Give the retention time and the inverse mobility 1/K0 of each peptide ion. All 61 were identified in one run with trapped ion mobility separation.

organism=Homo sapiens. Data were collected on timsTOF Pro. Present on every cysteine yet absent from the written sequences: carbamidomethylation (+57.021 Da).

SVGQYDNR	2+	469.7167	11.5	0.816
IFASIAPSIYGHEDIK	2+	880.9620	61.4	1.199
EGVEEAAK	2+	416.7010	7.2	0.773
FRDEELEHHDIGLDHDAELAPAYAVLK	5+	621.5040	64.0	0.902
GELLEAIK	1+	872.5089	46.5	1.070
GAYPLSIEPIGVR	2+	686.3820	68.6	0.985
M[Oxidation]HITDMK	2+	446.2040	10.2	0.794
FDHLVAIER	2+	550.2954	40.2	0.908
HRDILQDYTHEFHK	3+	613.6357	37.5	0.870
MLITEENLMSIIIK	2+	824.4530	100.5	1.089
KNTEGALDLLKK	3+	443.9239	33.8	0.773
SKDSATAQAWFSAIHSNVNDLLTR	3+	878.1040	82.1	0.993
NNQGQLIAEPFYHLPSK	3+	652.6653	61.6	0.925
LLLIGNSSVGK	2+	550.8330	53.7	0.905
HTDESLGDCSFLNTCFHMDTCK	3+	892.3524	62.7	1.086
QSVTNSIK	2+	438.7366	16.7	0.807
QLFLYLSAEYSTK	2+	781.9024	75.3	1.074
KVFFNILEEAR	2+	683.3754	63.7	1.011
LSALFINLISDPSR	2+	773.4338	91.0	1.043
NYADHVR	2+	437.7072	6.5	0.789
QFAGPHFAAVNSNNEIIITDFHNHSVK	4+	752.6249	61.1	0.990
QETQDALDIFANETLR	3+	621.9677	80.0	0.919
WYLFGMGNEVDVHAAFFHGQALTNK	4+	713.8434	86.7	0.958
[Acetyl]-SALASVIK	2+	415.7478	45.2	0.782
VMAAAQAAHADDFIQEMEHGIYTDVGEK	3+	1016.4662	82.4	1.150
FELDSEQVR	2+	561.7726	42.0	0.908
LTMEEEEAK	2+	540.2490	31.2	0.864
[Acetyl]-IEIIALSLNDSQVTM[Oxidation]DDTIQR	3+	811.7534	102.9	1.042
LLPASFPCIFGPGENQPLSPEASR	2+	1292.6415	91.4	1.326
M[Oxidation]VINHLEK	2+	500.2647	17.3	0.868
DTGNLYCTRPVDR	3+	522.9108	32.5	0.789
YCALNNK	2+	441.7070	13.9	0.800
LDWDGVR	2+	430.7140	43.8	0.789
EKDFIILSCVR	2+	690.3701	56.9	1.010
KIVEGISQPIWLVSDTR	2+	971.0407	69.7	1.180
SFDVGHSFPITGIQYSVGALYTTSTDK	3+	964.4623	89.8	1.009
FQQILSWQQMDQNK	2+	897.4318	64.9	1.115
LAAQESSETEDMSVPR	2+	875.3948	40.2	1.056
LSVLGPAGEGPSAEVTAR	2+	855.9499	55.6	1.077
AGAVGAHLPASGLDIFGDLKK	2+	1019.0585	69.4	1.246
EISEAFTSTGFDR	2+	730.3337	54.8	0.994
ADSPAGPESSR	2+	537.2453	13.7	0.834
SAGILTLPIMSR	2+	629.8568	78.3	0.937
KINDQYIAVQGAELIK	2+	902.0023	58.0	1.136
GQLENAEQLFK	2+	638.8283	56.1	0.970
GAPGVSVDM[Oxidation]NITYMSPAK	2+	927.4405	56.2	1.129
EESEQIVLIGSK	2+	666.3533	50.0	0.968
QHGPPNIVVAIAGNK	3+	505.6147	48.9	0.831
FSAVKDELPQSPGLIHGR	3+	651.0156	48.4	0.912
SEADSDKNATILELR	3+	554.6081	44.7	0.803
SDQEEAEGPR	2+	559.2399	10.8	0.844
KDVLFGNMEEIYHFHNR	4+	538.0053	60.2	0.812
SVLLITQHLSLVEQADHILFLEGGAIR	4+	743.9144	101.9	0.982
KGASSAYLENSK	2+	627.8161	14.4	0.906
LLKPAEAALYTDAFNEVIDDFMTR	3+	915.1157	105.5	1.041
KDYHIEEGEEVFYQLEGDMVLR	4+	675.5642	85.9	0.954
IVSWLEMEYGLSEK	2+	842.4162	82.9	1.127
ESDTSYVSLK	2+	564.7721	36.2	0.896
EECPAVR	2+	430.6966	15.2	0.802
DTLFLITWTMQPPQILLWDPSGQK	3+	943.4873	113.2	1.019
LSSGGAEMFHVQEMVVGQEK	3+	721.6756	62.0	0.908